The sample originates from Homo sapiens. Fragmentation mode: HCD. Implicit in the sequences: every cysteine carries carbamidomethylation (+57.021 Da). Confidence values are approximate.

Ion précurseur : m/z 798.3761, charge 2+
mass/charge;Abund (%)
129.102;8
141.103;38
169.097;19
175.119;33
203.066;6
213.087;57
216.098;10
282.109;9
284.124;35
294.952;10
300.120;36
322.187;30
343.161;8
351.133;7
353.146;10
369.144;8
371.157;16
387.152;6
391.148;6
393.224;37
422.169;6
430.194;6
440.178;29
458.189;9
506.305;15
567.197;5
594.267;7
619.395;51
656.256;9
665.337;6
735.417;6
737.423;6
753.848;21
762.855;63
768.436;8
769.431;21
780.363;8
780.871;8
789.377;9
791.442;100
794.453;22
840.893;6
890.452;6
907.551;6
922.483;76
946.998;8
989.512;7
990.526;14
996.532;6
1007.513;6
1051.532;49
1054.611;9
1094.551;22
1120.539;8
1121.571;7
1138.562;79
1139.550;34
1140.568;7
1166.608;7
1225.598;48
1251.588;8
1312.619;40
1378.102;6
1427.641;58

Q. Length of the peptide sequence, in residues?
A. It contains 15 residues.

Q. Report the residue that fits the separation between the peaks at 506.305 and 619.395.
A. Between the peaks lies a gap of 113.090, matching leucine or isoleucine (L/I), for which the residue mass is 113.084.

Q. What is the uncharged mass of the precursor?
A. Multiplying (m/z − 1.00728) by 2 gives a neutral mass of 1594.738 Da.

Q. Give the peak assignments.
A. 141.10 [a(2)+]; 169.10 [b(2)+]; 175.12 [y(1)+]; 203.07 [int(DS)]; 213.09 [int(PD)]; 282.11 [int(PDS-H2O)]; 284.12 [b(3)+]; 300.12 [int(PDS)]; 322.19 [y(2)+]; 343.16 [a(4)+]; 353.15 [b(4)-H2O+]; 371.16 [b(4)+]; 387.15 [int(PDSS)]; 391.15 [int(SSSE)]; 393.22 [y(3)+]; 430.19 [a(5)+]; 440.18 [b(5)-H2O+]; 458.19 [b(5)+]; 506.31 [y(4)+]; 619.40 [y(5)+]; 656.26 [b(7)-H2O+]; 753.85 [y(14)-H2O++]; 762.86 [y(14)++]; 789.38 [p-H2O++]; 791.44 [y(7)+]; 922.48 [y(8)+]; 1051.53 [y(9)+]; 1120.54 [y(10)-H2O+]; 1138.56 [y(10)+]; 1225.60 [y(11)+]; 1312.62 [y(12)+]; 1427.64 [y(13)+]

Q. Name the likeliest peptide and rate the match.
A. APDSSSEMGDLLAFR
Assignment confidence: 0.99

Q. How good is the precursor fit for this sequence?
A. With a calculated m/z of 798.3721, the error comes to +5.0 ppm.

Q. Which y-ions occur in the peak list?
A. y1, y2, y3, y4, y5, y7, y8, y9, y10, y11, y12, y13 and y14.

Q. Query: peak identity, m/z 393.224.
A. You are looking at y(3)+ at m/z 393.224, which corresponds to the last 3 residues (AFR), charge 1+.